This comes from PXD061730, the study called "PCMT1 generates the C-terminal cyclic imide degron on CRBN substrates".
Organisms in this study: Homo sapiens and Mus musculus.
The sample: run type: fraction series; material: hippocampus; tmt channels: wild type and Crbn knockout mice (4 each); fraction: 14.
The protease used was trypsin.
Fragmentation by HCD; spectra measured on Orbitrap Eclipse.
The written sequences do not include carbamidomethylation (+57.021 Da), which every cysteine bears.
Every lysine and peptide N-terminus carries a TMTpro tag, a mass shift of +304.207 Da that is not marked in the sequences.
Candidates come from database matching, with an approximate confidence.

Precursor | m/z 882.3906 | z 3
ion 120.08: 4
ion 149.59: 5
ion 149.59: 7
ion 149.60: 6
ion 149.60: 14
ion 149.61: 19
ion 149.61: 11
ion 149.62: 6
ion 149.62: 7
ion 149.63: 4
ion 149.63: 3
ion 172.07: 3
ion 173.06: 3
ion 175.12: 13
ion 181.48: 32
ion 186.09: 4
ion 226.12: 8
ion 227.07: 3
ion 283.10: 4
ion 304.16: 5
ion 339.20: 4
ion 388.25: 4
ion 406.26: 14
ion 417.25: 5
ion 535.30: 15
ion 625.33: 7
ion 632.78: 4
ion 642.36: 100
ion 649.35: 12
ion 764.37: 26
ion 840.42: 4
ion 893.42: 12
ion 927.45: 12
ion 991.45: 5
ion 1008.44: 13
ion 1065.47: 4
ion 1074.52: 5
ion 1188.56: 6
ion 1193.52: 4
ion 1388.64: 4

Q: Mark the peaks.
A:
- 175.12: y1+
- 304.16: y2+
- 417.25: y3+
- 642.36: y5+
- 991.45: y8+
- 406.26: b1+
- 535.30: b2+
- 649.35: b3+
- 764.37: b4+
- 893.42: b5+
- 1008.44: b6+
- 1065.47: b7+
- 1193.52: b8+
- 625.33: y5-NH3+
- 840.42: y7-CH4SO+
- 927.45: y8-CH4SO+
- 1074.52: y9-CH4SO+
- 1188.56: y10-CH4SO+
- 1388.64: y12-CH4SO+
- 173.06: int. N[+0.9840]G
- 186.09: int. GQ
- 226.12: int. PQ
- 339.20: int. PQL
- 120.08: imm. F

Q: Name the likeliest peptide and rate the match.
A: TENDEN[+0.9840]GQAENFSM[+15.9949]DPQLER
Confidence: 99%

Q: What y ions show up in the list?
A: y1, y2, y3, y5 and y8.

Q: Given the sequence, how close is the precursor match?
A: Taking 882.3913 as the calculated m/z, the error equals -0.8 ppm.

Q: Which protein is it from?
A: Dynamin-3 (Dnm3, Q8BZ98, Mus musculus), residues 632 to 651.